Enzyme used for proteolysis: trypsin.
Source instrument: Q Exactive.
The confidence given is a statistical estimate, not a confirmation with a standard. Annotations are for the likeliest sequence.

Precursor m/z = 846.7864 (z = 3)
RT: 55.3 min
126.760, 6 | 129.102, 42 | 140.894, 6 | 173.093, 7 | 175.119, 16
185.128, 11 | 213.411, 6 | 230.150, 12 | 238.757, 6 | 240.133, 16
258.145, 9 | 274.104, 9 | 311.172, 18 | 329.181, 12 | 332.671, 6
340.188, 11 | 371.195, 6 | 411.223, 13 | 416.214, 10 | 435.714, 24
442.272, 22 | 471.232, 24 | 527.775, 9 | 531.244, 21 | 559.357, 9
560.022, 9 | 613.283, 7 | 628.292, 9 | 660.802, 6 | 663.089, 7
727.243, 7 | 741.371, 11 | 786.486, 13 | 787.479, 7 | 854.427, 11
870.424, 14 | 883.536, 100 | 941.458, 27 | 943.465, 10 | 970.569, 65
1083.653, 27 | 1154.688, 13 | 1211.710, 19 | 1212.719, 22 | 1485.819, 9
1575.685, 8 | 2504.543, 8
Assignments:
129.102	a1
173.093	internal TA
175.119	y1
185.128	internal AL
230.150	a2
240.133	b2-H2O
258.145	b2
274.104	internal ASD
311.172	b3-H2O
329.181	b3
340.188	internal PLE
371.195	internal EALG
411.223	internal PLEA
416.214	b4
442.272	y9²⁺
531.244	b5
559.357	y5
628.292	b6
786.486	y8
870.424	b8
883.536	y9
941.458	b9
970.569	y10
1083.653	y11
1154.688	y12
1211.710	y13
1212.719	y13 13C
Proposed sequence: [+57.0215]-VTASDPLEALGSEGALSPGGLASLLR (more likely than not, 75%); else none of these (less likely, 25%)
Precursor neutral mass: 2537.337 Da